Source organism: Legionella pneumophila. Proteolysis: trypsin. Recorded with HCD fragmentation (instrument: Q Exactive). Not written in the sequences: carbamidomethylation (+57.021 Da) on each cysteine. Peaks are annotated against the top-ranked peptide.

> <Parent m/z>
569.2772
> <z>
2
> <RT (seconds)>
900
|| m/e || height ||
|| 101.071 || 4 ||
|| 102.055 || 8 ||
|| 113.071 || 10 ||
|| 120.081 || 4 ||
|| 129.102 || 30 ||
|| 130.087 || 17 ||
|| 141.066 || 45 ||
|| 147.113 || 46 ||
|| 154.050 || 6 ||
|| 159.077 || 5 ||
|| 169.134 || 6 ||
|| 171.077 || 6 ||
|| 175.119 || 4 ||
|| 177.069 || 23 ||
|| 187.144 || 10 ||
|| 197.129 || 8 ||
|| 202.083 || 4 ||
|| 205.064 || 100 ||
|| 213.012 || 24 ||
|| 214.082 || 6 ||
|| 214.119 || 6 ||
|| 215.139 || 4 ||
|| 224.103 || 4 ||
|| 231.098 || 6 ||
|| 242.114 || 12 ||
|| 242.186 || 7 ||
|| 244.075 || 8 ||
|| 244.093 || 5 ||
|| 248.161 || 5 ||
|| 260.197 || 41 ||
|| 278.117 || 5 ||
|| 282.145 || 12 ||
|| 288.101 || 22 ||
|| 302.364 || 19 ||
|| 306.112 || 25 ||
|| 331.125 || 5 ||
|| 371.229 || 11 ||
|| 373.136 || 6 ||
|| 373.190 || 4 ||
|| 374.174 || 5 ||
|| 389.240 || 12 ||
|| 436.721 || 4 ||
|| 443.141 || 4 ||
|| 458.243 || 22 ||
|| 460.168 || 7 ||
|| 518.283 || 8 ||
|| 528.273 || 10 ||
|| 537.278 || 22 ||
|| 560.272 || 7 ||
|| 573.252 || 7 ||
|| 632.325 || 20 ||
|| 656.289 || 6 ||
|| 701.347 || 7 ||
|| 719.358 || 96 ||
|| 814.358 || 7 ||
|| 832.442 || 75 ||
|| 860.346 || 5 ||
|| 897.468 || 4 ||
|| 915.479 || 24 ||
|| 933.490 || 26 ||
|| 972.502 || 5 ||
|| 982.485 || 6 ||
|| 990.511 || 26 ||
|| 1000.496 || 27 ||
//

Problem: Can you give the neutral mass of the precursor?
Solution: (m/z − 1.00728) × 2 = 1136.540 Da.

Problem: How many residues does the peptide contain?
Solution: 10 residues in total.

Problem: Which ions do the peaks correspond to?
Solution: 147.113 is y1, 260.197 is y2, 389.240 is y3, 518.283 is y4, 632.325 is y5, 719.358 is y6, 832.442 is y7, 933.490 is y8, 990.511 is y9, 205.064 is b2, 306.112 is b3, 129.102 is y1-H2O, 130.087 is y1-NH3, 242.186 is y2-H2O, 371.229 is y3-H2O, 701.347 is y6-H2O, 915.479 is y8-H2O, 458.243 is y8-H2O++, 972.502 is y9-H2O, 141.066 is b2-CH4SO, 242.114 is b3-CH4SO, 288.101 is b3-H2O, 814.358 is b8-CH4SO, 860.346 is b8-H2O, 177.069 is a2, 278.117 is a3, 537.278 is parent-CH4SO++, 560.272 is parent-H2O++, 159.077 is internal-GT, 187.144 is internal-TL-CO, 197.129 is internal-TL-H2O, 202.083 is internal-SN, 215.139 is internal-TL, 244.093 is internal-NE, 331.125 is internal-SNE, 373.136 is internal-NEE, 460.168 is internal-SNEE, 102.055 is Imm-E

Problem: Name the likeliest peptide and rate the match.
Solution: M[Oxidation]GTLSNEELK
Est. probability: 99%
Competing matches: -

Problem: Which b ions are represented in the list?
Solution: b2 and b3.

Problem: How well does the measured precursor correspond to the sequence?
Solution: m/z calculated: 569.2764. Resulting error: +1.3 ppm.

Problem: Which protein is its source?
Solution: DUF853 family protein (JBJ86_06620, A0AAN5PG68), residues 429 to 438.

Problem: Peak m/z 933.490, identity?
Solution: The signal at m/z 933.490 is annotated y8: the last 8 residues (TLSNEELK), charge 1+.